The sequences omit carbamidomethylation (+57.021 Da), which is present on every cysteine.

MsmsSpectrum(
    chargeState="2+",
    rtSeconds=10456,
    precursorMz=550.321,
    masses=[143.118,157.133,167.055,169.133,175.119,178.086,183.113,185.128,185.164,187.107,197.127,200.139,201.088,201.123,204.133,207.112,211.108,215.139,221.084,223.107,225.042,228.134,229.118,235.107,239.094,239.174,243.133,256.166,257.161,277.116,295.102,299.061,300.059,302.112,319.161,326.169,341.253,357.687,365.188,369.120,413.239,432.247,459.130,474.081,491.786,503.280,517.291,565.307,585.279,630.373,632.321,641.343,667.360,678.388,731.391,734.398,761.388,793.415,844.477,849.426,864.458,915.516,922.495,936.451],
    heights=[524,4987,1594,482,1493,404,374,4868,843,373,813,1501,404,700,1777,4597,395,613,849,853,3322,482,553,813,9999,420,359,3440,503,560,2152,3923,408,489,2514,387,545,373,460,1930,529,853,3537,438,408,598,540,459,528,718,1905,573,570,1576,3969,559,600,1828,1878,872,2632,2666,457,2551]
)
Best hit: ALAIVEALN(deam)GK [0.99]
Mods: deamidation on N9
Monoisotopic mass: 1098.6285 Da
Source protein: Parkinson disease protein 7 (PARK7, Q99497)
Residues: 165-175
Species: Homo sapiens
Measured neutral mass: 1098.627 Da
Order taken from the database: A1-L2, G10-K11
Ions assigned:
  157.133 a2
  185.128 b2
  187.107 y2-NH3
  204.133 y2
  256.166 b3
  319.161 y3
  357.687 y7-NH3^2+
  413.239 int. AIVE
  432.247 y4
  503.280 y5
  632.321 y6
  731.391 y7
  844.477 y8
  915.516 y9

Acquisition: The specimen is from Homo sapiens. Sample details: strain: U2OS; material: whole cell lysate; method: SILAC (light vs heavy arginine), Q Exactive Top10 DDA. Tandem mass spectra were obtained by HCD.